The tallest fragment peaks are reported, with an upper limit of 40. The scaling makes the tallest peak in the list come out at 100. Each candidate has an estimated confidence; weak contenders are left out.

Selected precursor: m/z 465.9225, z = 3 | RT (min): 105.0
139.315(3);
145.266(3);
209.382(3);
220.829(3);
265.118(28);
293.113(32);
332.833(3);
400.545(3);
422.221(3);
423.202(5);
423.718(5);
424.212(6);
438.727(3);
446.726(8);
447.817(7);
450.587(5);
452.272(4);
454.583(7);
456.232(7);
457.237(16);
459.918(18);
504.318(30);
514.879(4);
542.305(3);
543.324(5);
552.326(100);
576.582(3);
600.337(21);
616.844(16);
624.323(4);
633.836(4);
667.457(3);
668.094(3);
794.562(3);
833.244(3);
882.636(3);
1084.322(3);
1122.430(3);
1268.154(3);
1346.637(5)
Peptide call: YESLKGVDPKFL
Confidence: good
Mods: none
Elemental formula: C66H102N14O19
Matched intensity: 62%
Protein match: Large ribosomal subunit protein eL29 (RPL29, P47914)
Protein's organism: Homo sapiens
Residues whose order the peaks leave open: S3-L4, K5-D8, P9-L12
Interpreted peaks:
139.315(3) [none];
145.266(3) [none];
209.382(3) [none];
220.829(3) [none];
265.118(28) [a2];
293.113(32) [b2];
332.833(3) [none];
400.545(3) [none];
422.221(3) [none];
423.202(5) [none];
423.718(5) [none];
424.212(6) [none];
438.727(3) [none];
446.726(8) [b8^2];
447.817(7) [none];
450.587(5) [none];
452.272(4) [y8^2];
454.583(7) [none];
456.232(7) [none];
457.237(16) [none];
459.918(18) [prec-H2O^3];
504.318(30) [y4];
514.879(4) [none];
542.305(3) [none];
543.324(5) [y10-H2O^2];
552.326(100) [y10^2];
576.582(3) [none];
600.337(21) [none];
616.844(16) [y11^2];
624.323(4) [b11-NH3^2];
633.836(4) [none];
667.457(3) [none];
668.094(3) [none];
794.562(3) [none];
833.244(3) [none];
882.636(3) [none];
1084.322(3) [none];
1122.430(3) [none];
1268.154(3) [none];
1346.637(5) [none]

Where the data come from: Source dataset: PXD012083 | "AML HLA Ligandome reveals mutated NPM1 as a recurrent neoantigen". The analysed material came from Homo sapiens. Sample details: material: peripheral blood mononuclear cells; clinical group: acute myeloid leukemia; extract: HLA-bound peptides (immunoprecipitation). Protease: none. The experiment used CID for fragmentation.